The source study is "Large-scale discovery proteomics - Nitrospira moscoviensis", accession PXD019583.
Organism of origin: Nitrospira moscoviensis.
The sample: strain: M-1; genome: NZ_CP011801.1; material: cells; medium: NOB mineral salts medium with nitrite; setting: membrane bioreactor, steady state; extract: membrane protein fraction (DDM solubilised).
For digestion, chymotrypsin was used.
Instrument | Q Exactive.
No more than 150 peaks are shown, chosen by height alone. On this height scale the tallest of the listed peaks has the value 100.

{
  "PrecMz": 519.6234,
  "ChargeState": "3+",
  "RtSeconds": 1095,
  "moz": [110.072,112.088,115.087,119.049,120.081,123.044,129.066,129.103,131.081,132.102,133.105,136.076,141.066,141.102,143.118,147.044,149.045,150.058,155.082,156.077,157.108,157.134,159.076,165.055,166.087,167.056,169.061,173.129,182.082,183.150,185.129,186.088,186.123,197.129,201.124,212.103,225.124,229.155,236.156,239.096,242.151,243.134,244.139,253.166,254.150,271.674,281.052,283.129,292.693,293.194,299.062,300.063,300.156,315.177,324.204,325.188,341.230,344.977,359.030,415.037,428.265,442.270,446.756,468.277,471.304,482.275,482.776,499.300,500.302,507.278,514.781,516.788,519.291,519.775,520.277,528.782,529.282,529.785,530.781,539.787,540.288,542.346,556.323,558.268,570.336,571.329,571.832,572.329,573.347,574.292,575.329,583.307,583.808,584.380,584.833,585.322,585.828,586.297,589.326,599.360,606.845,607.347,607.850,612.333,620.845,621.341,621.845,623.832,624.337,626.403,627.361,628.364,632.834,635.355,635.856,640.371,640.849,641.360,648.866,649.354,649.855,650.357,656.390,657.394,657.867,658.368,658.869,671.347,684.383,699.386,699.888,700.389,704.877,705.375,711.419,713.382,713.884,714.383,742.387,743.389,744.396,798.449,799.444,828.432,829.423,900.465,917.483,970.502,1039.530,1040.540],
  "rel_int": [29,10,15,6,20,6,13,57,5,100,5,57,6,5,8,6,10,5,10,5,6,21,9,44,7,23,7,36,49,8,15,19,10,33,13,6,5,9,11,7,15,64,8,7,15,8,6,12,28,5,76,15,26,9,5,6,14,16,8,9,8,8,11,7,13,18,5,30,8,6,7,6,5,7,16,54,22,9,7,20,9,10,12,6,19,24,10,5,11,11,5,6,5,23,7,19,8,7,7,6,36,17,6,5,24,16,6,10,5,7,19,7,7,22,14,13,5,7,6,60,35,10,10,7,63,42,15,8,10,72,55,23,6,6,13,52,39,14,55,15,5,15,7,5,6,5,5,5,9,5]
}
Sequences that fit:
- ALRSAAGDSARLAGQL | 0.99
Elemental formula: C64H113N23O22; Mass error: +3.4 ppm; Bond coverage: 14 of 15; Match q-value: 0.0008; Protein match: Putative Outer membrane protein, OmpA/MotB family (NITMOv2_0198, A0A0K2G6R5); Location: 98-113; Observed mass: 1555.848 Da; Peptide ends: one end was not made by the enzyme; Residues the ladder does not order: A1-L2
Peak labels: y(1) (132.102) | y(2)-17 (243.134) | b(14)(2+) (649.354) | b(8) (742.387) | b(11)(2+) (528.782) | b(15)(2+) (713.382) | b(15)(2+)+i (713.884) | b(14)(2+)+i (649.855) | b(5) (499.300) | y(3)-17 (300.156) | b(13)(2+) (620.845) | b(11)(2+)+i (529.282) | a(2) (157.134) | b(12)(2+) (585.322) | b(7) (627.361) | b(6) (570.336) | b(5)-17 (482.275) | b(13)(2+)+i (621.341) | b(8)+i (743.389) | y(8)-17 (798.449) | y(2)-18 (242.151) | b(2) (185.129) | b(15)(2+)+2i (714.383) | b(3) (341.230) | y(7)-17 (711.419) | a(5) (471.304) | b(14)(2+)+2i (650.357) | a(6) (542.346) | imm. R-17 (112.088) | int. RSA (315.177) | b(11)-17 (1039.530) | b(11)(2+)+2i (529.785) | y(2)-17+i (244.139) | b(5)+i (500.302) | b(4) (428.265) | b(12)(2+)+i (585.828) | b(7)+i (628.364) | a(7) (599.360) | b(13)(2+)+2i (621.845) | b(15)-17(2+)+i (705.375) | b(9) (829.423) | b(15)-17(2+) (704.877) | b(3)-17 (324.204) | y(1)+i (133.105) | b(13)-17(2+) (612.333) | y(10)-17 (970.502) | b(10) (900.465) | b(11)-17+i (1040.540) | b(8)+2i (744.396)